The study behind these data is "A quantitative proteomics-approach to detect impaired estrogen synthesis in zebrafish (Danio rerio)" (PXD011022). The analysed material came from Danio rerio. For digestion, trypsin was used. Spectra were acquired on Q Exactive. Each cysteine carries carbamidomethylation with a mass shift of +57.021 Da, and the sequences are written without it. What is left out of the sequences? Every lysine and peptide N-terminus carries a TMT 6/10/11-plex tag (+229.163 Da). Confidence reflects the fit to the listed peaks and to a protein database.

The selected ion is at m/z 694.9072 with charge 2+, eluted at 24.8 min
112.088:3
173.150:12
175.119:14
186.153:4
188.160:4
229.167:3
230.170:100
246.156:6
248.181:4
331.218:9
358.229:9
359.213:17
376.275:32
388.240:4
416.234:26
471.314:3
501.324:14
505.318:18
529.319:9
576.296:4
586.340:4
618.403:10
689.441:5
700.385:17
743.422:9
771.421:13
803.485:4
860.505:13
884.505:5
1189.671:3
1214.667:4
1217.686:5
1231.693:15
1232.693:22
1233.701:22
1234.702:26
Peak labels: 230.17 cleaved tag | 331.22 a1 | 359.21 b1 | 376.28 y1 | 388.24 a2 | 416.23 b2 | 501.32 a3 | 505.32 y2 | 529.32 b3 | 586.34 b4 | 618.40 y3 | 689.44 y4 | 700.39 b5 | 743.42 a6 | 771.42 b6 | 803.49 y5 | 860.51 y6 | 884.51 b7
Interpretation: EGIGNALEK
Confidence in the match: 0.99
Next best: none found
Monoisotopic mass: 1387.8077 Da; Backbone bonds with an ion: 8 of 8; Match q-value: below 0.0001; From protein: Core histone macro-H2A.2 isoform X1 (macroh2a2, A0AC58H129); Precursor neutral mass: 1387.800 Da